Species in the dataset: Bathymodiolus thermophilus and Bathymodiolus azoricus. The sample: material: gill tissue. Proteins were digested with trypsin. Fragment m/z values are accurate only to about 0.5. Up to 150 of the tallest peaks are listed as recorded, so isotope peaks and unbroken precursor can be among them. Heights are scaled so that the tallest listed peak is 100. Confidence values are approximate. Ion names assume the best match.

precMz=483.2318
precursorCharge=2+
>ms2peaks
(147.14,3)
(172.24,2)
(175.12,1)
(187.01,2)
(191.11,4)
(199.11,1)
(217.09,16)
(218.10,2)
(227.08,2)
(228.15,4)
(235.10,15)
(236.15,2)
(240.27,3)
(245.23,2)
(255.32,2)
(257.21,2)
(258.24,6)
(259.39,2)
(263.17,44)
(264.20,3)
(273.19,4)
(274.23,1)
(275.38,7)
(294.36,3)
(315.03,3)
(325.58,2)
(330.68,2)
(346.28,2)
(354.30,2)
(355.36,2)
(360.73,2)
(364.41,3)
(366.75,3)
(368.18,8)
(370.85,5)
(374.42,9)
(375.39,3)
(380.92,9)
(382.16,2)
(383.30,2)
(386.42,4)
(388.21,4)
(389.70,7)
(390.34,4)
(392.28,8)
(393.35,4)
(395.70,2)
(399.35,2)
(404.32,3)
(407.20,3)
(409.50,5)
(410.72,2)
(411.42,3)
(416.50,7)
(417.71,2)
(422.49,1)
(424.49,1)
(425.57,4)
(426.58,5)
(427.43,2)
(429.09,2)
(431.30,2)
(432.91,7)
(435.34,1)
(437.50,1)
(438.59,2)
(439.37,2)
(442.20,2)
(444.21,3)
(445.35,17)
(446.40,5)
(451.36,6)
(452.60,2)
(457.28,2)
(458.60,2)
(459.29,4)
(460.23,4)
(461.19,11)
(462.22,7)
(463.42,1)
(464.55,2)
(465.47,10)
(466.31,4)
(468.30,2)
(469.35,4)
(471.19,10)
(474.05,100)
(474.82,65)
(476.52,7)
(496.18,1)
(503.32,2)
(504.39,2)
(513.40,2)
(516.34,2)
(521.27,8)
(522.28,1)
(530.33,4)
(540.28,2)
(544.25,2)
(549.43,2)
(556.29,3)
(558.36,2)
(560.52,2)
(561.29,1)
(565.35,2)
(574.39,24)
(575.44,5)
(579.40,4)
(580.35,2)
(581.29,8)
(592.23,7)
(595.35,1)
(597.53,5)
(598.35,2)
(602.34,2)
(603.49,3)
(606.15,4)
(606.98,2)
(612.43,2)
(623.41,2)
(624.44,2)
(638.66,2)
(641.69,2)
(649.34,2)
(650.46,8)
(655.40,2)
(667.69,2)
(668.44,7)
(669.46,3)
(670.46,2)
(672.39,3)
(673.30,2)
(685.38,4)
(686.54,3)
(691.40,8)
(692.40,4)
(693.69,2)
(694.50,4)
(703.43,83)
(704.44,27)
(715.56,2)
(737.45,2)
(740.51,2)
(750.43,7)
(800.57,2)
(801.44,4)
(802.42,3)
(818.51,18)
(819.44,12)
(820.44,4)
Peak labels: 147.14 is y(1) +K, 374.42 is y(3) +VQ, 445.35 is y(4) +A, 574.39 is y(5) +E, 703.43 is y(6) +E, 818.51 is y(7) +D, 263.17 is b(2) +FD, 392.28 is b(3) +E, 521.27 is b(4) +E, 592.23 is b(5) +A, 691.40 is b(6) +V, 819.44 is b(7) +Q, 258.24 is y(2)-NH3, 235.10 is a(2), 474.05 is parent-H2O++, 375.39 is y(3) iso1, 446.40 is y(4) iso1, 522.28 is b(4) iso1, 575.44 is y(5) iso1, 692.40 is b(6) iso1, 704.44 is y(6) iso1, 820.44 is b(7) iso1
First choice: FDEEAVQK (99%)
PTMs: none
Elemental formula: C42H64N10O16
Error: -1.2 ppm
Intensity explained: 46%
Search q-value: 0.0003
Neutral mass: 964.449 Da